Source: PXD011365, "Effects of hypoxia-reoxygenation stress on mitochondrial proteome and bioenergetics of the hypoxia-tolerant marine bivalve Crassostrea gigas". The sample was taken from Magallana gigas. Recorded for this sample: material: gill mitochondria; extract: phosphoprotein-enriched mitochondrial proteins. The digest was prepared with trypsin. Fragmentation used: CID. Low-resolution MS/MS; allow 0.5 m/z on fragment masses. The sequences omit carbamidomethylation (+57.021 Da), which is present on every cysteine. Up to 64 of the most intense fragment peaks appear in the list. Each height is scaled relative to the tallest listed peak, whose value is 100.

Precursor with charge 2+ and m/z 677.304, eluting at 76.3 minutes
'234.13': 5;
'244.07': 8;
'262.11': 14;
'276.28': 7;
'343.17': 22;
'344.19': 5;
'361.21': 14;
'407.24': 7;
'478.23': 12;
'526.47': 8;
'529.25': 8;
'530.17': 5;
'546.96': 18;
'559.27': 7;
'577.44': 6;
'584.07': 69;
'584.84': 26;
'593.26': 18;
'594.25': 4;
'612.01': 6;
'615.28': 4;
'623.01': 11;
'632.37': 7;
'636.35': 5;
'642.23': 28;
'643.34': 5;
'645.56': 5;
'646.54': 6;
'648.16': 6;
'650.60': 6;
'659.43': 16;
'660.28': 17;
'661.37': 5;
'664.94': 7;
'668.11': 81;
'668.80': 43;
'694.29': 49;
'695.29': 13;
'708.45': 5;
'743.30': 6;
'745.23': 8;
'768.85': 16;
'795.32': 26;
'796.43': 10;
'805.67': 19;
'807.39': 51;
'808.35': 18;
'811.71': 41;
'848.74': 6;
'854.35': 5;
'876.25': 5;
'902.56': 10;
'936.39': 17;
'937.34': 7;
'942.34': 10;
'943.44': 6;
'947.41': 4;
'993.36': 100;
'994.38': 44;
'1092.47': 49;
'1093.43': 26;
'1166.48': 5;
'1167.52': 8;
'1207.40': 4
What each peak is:
- y2 +EK, 276.28
- y3 +M, 407.24
- y4 +A, 478.23
- y5 +D, 593.26
- y6 +T, 694.29
- y7 +I, 807.39
- y8 +E, 936.39
- y9 +G, 993.36
- y10 +V, 1092.47
- y10^2, 546.96
- b2 +CT, 262.11
- b3 +V, 361.21
- b6 +GEI, 660.28
- b8 +TD, 876.25
- b9 +A, 947.41
- b11 +ME, 1207.40
- b2-H2O, 244.07
- b3-H2O, 343.17
- b5-H2O, 529.25
- b6-H2O, 642.23
- b7-H2O, 743.30
- a2, 234.13
- a6, 632.37
- prec-H2O^2, 668.11
- y5 isotope, 594.25
- b6-H2O isotope, 643.34
- b6 isotope, 661.37
- y6 isotope, 695.29
- y7 isotope, 808.35
- y8 isotope, 937.34
- y9 isotope, 994.38
- y10 isotope, 1093.43
Shortlist:
1) CTVGEITDAMEK 99%
Bonds covered: 10 of 11
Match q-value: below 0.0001
Order not fixed by the main ion series: C1-T2